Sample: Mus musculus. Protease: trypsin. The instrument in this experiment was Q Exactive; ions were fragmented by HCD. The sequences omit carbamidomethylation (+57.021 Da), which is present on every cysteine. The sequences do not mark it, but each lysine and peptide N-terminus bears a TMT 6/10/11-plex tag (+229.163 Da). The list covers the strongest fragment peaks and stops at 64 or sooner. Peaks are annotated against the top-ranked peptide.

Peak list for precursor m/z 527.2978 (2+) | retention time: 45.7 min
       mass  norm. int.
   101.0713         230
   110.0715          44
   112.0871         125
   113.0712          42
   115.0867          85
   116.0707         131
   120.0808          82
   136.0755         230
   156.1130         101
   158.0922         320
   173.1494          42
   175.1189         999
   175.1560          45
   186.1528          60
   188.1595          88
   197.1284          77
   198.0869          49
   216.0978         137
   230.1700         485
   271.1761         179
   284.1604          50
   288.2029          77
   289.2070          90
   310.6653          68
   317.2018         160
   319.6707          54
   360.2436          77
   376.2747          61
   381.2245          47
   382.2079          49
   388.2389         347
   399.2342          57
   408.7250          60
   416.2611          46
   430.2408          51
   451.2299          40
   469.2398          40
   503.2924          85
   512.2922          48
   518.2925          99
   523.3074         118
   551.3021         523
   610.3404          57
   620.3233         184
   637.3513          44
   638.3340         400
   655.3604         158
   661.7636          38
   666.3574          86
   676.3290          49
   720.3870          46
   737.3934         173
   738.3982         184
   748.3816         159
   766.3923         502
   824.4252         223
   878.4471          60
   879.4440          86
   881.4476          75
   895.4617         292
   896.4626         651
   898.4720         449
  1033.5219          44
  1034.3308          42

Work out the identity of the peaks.
175.1189 = y1 | 551.3021 = b3 | 766.3923 = b5 | 230.1700 = intact tag | 638.3340 = b4 | 388.2389 = b2 | 158.0922 = y1-NH3 | 101.0713 = Q immonium | 136.0755 = Y immonium | 620.3233 = b4-H2O | 738.3982 = a5 | 271.1761 = y2-NH3 | 737.3934 = y6 | 317.2018 = b1 | 748.3816 = b5-H2O | 216.0978 = internal-SQ | 112.0871 = R-NH3 immonium | 523.3074 = a3 | 518.2925 = parent-H2O²⁺ | 289.2070 = a1 | 666.3574 = y5 | 503.2924 = y4 | 288.2029 = y2 | 360.2436 = a2 | 399.2342 = y3-NH3 | 610.3404 = a4 | 198.0869 = internal-SQ-H2O | 416.2611 = y3

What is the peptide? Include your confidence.
SAYSQIR
How sure: secure
Close rivals: none

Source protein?
Alpha-aminoadipic semialdehyde dehydrogenase (Aldh7a1, Q9DBF1), residues 352 to 358.

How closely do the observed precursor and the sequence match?
The m/z should be 527.2982 in theory, so the error is -0.7 ppm.